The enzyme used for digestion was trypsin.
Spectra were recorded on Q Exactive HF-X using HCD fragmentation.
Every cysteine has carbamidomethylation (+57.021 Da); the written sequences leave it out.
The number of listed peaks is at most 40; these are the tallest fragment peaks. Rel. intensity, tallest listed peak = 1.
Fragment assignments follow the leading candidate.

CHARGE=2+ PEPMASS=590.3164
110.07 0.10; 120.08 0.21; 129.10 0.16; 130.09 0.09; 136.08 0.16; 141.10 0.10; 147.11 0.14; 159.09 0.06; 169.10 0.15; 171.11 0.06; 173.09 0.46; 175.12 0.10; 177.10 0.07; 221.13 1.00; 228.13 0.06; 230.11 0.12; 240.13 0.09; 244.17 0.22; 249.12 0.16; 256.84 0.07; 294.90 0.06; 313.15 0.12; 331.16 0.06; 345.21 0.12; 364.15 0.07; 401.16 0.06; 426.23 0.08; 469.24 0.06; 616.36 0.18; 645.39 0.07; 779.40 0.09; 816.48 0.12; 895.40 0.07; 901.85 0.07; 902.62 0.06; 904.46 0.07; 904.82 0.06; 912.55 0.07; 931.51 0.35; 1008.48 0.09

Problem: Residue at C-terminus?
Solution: It is lysine (K).

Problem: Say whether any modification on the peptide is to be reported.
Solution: None to report.

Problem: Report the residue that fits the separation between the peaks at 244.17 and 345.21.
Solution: Delta = 101.04; match: threonine (T) (residue mass 101.05).

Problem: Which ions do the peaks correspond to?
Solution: 221.13 = a2; 173.09 = AT internal; 931.51 = y9; 244.17 = y2; 120.08 = imm F; 616.36 = y6; 249.12 = b2; 129.10 = y1-H2O; 147.11 = y1; 345.21 = y3; 816.48 = y8; 130.09 = y1-NH3; 364.15 = b3

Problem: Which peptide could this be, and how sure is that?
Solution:
1. TFDSLSLATPK: 99%

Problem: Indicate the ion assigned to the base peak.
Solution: It is a2 at m/z 221.13: the first 2 residues (TF), charge 1+, minus CO.

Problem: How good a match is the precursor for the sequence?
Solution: With a calculated m/z of 590.3164, the error comes to 0.0 ppm.

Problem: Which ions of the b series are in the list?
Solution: b2 and b3.